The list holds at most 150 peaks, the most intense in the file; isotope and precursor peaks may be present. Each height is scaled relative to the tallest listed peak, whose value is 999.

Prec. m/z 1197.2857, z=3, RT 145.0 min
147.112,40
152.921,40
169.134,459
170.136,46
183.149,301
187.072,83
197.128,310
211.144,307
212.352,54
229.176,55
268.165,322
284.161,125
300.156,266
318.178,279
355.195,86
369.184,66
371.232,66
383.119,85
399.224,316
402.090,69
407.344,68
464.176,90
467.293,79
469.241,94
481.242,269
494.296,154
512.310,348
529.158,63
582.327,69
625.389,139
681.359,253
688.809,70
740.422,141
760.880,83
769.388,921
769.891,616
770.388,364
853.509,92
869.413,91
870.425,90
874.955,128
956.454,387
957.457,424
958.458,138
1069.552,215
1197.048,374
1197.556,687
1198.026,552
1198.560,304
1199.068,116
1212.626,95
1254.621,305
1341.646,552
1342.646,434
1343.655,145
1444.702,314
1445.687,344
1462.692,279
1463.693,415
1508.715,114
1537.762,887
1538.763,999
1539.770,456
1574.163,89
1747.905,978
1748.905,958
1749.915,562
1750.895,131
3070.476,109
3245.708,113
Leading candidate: EGLVILDIEDDYSPVALPLPVSGQISGMSLYGNK
How sure: 99%
Mods: none
Precursor error: +2.2 ppm
Share of listed intensity explained: 79%
Bond coverage: 19 of 33
From protein: Uncharacterized protein (Bd1355, Q6MNA5)
Position in protein: 539-572
Organism: Bdellovibrio bacteriovorus
Observed mass: 3588.835 Da
Order not shown by the fragments: E1-G2, E9-S13, P14-L17, P18-L19, P20-V21, G23-Q24, G27-M28, S29-L30, G32-N33
Ion assignments: y15+ isotope (1538.76), y17+ (1747.91), y17+ isotope (1748.91), y15++ (769.39), y15+ (1537.76), y15++ isotope (769.89), y17+ 2nd isotope (1749.92), y13+ (1341.65), PV-CO internal (169.13), y15+ 2nd isotope (1539.77), y13+ isotope (1342.65), y9+ isotope (957.46), b13+ isotope (1463.69), y9+ (956.45), y15++ 2nd isotope (770.39), b5+ (512.31), PVA internal (268.17), b4+ (399.22), b13-H2O+ (1444.70), PV internal (197.13), LP internal (211.14), y12+ (1254.62), LP-CO internal (183.15), y3+ (318.18), b13+ (1462.69), y4+ (481.24), b3+ (300.16), y6+ (681.36), y10+ (1069.55), b5-H2O+ (494.30), y13+ 2nd isotope (1343.66), b7+ (740.42), b6+ (625.39), y9+ 2nd isotope (958.46), SPV internal (284.16), PVSGQ internal (469.24), b8+ (853.51), y8+ (869.41), SPVA internal (355.20), y15-NH3++ (760.88), b2+ (187.07), PVSGQI internal (582.33), a4+ (371.23), PV-CO internal isotope (170.14), y1+ (147.11)

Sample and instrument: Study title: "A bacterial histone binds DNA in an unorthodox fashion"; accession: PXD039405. Recorded for this sample: organism: Bdellovibrio bacteriovorus; material: cells; extract: whole cell extract; method: Q Exactive, HCD, 120 min gradient. Cleaved with trypsin. Tandem mass spectra were obtained by HCD.